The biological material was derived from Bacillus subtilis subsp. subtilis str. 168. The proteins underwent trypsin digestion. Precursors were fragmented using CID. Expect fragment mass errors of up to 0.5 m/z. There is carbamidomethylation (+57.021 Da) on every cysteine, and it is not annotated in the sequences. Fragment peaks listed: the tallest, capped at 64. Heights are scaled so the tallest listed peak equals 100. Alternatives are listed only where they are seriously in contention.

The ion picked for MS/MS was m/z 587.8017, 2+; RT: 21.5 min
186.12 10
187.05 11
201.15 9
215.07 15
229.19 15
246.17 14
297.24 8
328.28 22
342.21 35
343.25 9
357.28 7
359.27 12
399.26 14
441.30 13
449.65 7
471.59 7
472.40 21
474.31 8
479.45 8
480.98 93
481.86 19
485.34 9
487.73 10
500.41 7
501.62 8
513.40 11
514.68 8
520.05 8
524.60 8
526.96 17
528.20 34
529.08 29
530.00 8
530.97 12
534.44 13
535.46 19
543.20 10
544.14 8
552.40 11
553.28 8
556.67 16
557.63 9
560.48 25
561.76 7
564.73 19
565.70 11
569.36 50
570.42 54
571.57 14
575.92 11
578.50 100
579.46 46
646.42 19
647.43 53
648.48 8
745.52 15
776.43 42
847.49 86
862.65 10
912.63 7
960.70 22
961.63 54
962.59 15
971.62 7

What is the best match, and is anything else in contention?
1) DVIAESPTGTGK (prob. 0.99)

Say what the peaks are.
186.12  y2-H2O
187.05  a2 or y2-NH3
215.07  b2
328.28  b3
399.26  b4
480.98  y10++
500.41  a5
528.20  b5
560.48  y6
578.50  precursor-H2O++
647.43  y7
648.48  y7 isotope
776.43  y8
847.49  y9
960.70  y10
971.62  b10

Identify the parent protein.
Probable ATP-dependent RNA helicase YfmL (yfmL, O34750), residues 43 to 54.

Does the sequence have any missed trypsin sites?
Zero.

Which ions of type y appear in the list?
y6, y7, y8, y9 and y10.